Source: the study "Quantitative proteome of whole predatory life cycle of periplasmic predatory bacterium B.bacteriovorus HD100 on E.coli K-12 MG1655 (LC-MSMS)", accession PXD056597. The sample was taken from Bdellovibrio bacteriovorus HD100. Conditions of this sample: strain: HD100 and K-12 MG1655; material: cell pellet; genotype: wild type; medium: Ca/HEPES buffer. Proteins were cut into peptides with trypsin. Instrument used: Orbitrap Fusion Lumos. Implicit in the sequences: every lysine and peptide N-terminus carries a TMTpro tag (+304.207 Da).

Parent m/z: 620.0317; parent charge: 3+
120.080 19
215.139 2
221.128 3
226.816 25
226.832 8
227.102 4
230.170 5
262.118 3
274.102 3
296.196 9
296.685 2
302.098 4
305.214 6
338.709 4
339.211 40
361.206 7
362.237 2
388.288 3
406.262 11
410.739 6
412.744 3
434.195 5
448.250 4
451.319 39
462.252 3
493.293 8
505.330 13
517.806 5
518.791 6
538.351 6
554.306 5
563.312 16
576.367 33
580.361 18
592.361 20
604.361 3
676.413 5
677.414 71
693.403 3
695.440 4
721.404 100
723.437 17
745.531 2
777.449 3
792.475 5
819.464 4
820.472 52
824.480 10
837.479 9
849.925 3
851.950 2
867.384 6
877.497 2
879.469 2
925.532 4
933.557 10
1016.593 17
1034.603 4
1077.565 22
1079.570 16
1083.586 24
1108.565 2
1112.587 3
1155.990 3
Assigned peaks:
451.319	y1
580.361	y2
677.414	y3
339.211	y3++
824.480	y4
412.744	y4++
925.532	y5
406.262	b1
493.293	b2
592.361	b3
721.404	b4
820.472	b5
933.557	b6
1034.603	b7
1016.593	b7-H2O
792.475	a5
215.139	int IT
227.102	int PE
120.080	F immonium
305.214	tag ion
Sequences that fit:
* TSVEVITFPEK 99%
Formula: C73[13C]14H142N14[15N]4O25
Theoretical neutral mass: 1857.0745 Da
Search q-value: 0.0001
Observed mass: 1857.073 Da